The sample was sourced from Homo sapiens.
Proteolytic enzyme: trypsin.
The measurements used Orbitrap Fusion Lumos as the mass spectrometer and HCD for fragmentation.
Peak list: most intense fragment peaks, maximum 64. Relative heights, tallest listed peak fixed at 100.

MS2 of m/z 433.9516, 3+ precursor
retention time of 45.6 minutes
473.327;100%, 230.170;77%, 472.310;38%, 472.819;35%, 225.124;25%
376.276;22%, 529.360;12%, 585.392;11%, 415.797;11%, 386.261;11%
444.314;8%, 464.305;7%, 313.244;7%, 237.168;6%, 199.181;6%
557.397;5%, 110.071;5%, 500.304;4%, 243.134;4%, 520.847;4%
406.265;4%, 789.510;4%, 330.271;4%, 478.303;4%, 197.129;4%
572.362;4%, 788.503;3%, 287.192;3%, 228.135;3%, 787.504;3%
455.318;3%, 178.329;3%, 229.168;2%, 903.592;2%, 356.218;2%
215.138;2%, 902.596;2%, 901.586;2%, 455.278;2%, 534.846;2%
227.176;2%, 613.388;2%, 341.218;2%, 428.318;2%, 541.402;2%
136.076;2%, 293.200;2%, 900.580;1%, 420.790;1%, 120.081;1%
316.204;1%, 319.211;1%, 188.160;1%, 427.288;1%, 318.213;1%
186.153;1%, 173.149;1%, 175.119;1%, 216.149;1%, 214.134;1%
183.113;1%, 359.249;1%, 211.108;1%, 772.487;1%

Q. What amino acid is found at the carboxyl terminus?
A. Lysine, symbol K.

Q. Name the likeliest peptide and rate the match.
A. [Acetyl]-SLLNK[TMT6plex]PK[TMT6plex]
Match probability: 0.99

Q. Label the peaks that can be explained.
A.
mz,ion
199.181,internal LL-CO
215.138,a2
225.124,b2-H2O
227.176,internal LL
228.135,internal LN
230.170,intact tag
237.168,y2(2+)
243.134,b2
341.218,internal LLN
356.218,b3
359.249,y1-NH3
376.276,y1
415.797,y3(2+)
444.314,internal NK[TMT6plex]-CO
455.318,y2-H2O
464.305,y4-NH3(2+)
472.310,internal NK[TMT6plex]
472.819,y4(2+)
473.327,y2
520.847,y5-NH3(2+)
529.360,y5(2+)
585.392,internal LNK[TMT6plex]